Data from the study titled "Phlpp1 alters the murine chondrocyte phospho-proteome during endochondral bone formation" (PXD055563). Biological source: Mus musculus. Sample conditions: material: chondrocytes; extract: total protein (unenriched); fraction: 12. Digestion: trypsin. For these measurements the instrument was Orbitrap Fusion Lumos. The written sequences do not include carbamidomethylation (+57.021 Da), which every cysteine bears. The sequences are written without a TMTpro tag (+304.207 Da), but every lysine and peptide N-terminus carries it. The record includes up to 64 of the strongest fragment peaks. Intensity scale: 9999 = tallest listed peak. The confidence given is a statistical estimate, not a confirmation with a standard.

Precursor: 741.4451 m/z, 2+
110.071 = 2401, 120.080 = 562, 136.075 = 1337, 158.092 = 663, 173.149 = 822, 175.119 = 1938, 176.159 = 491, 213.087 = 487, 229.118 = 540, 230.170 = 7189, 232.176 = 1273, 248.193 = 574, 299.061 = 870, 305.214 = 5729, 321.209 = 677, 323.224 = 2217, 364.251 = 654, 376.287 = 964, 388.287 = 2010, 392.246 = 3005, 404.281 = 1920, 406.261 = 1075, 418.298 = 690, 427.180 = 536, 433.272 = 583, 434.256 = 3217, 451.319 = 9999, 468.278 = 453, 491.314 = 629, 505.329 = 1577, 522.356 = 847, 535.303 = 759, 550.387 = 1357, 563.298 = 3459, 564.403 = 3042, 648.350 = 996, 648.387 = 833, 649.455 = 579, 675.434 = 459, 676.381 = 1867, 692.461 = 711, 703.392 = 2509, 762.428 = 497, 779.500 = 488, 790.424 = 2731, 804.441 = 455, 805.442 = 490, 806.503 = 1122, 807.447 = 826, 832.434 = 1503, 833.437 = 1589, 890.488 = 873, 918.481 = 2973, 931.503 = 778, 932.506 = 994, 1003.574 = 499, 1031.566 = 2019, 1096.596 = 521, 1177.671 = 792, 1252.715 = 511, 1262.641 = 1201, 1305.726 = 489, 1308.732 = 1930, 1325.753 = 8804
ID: EELNQLK
Reliability: fair, 75%
Could also be: EEINQLK (speculative, 25%)
Assignments for the leading candidate: [(305.21, "cleaved tag"), (406.26, "a1"), (434.26, "b1"), (451.32, "y1"), (535.30, "a2"), (563.30, "b2"), (564.40, "y2"), (648.39, "a3"), (675.43, "y3-NH3"), (676.38, "b3"), (692.46, "y3"), (762.43, "a4"), (790.42, "b4"), (806.50, "y4"), (890.49, "a5"), (918.48, "b5"), (1003.57, "a6"), (1031.57, "b6")]